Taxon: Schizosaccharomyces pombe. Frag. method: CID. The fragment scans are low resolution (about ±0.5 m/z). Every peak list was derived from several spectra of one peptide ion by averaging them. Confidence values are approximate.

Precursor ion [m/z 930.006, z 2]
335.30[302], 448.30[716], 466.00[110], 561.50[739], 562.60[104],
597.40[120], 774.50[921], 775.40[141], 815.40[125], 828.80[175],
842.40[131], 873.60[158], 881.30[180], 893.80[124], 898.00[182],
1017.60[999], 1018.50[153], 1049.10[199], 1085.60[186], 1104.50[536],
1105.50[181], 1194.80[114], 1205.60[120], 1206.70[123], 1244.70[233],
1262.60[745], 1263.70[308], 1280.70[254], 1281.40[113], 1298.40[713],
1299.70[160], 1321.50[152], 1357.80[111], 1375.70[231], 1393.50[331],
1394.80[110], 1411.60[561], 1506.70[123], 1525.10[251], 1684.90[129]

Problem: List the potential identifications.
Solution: LIAADLGTSSGVNVIIC(cam)R
How sure: almost certain

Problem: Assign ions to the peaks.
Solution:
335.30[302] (y2), 448.30[716] (y3), 466.00[110] (unassigned), 561.50[739] (y4), 562.60[104] (y4 isotope),
597.40[120] (b6), 774.50[921] (y6), 775.40[141] (y6 isotope), 815.40[125] (unassigned), 828.80[175] (unassigned),
842.40[131] (b9), 873.60[158] (y7), 881.30[180] (unassigned), 893.80[124] (unassigned), 898.00[182] (unassigned),
1017.60[999] (y9), 1018.50[153] (y9 isotope), 1049.10[199] (unassigned), 1085.60[186] (b12), 1104.50[536] (y10),
1105.50[181] (y10 isotope), 1194.80[114] (unassigned), 1205.60[120] (y11), 1206.70[123] (unassigned), 1244.70[233] (y12-H2O),
1262.60[745] (y12), 1263.70[308] (y12 isotope), 1280.70[254] (b14-H2O), 1281.40[113] (unassigned), 1298.40[713] (unassigned),
1299.70[160] (unassigned), 1321.50[152] (unassigned), 1357.80[111] (y13-H2O), 1375.70[231] (y13), 1393.50[331] (unassigned),
1394.80[110] (b15-NH3), 1411.60[561] (b15), 1506.70[123] (b16-H2O), 1525.10[251] (b16), 1684.90[129] (b17)